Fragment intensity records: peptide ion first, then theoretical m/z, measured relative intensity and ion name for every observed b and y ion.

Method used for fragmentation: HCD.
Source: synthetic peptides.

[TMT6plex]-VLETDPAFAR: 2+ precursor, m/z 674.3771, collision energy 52
175.119/100 (y1) | 246.156/18 (y2) | 329.239/84 (b1) | 393.224/7 (y3) | 442.323/35 (b2) | 464.262/6 (y4) | 561.314/84 (y5) | 571.365/25 (b3)
672.413/6 (b4) | 787.440/30 (b5) | 884.493/1 (b6)

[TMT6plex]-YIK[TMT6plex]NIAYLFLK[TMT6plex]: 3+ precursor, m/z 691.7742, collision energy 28
376.276/31 (y1) | 393.234/5 (b1) | 432.291/8 (b3++) | 489.360/30 (y2) | 545.855/64 (b5++) | 581.373/84 (b6++) | 636.428/58 (y3) | 662.905/78 (b7++)
719.447/100 (b8++) | 749.512/26 (y4) | 784.502/6 (y9++) | 792.981/45 (b9++) | 841.044/6 (y10++) | 849.523/15 (b10++) | 912.576/22 (y5) | 983.613/22 (y6)

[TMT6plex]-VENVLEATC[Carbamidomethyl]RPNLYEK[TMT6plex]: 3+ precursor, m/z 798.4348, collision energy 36
329.239/47 (b1) | 376.276/100 (y1) | 458.281/32 (b2) | 496.784/7 (y6++) | 505.318/34 (y2) | 572.324/35 (b3) | 574.835/3 (y7++) | 654.850/6 (y8++)
668.382/35 (y3) | 671.393/50 (b4) | 701.372/34 (b10++) | 740.893/58 (y10++) | 781.466/16 (y4) | 784.477/41 (b5) | 805.414/20 (y11++) | 806.919/8 (b12++)
861.956/26 (y12++) | 863.461/10 (b13++) | 895.509/10 (y5) | 911.490/15 (y13++) | 913.519/48 (b6) | 944.993/9 (b14++) | 968.512/35 (y14++) | 984.556/21 (b7)
992.561/75 (y6) | 1009.514/26 (b15++) | 1033.033/52 (y15++) | 1085.604/19 (b8) | 1148.662/8 (y7) | 1245.635/7 (b9)

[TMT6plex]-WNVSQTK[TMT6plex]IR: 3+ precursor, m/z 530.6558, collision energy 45
175.119/66 (y1) | 288.203/10 (y2) | 323.234/2 (y3++) | 373.758/2 (y4++) | 416.250/33 (b1) | 437.787/2 (y5++) | 481.303/6 (y6++) | 530.292/100 (b2)
530.837/5 (y7++) | 587.859/10 (y8++) | 629.361/31 (b3) | 645.461/3 (y3) | 651.882/5 (b7++) | 708.424/6 (b8++) | 716.393/21 (b4) | 746.509/7 (y4)
844.451/9 (b5) | 874.567/6 (y5) | 961.599/26 (y6) | 1060.668/9 (y7) | 1174.711/17 (y8)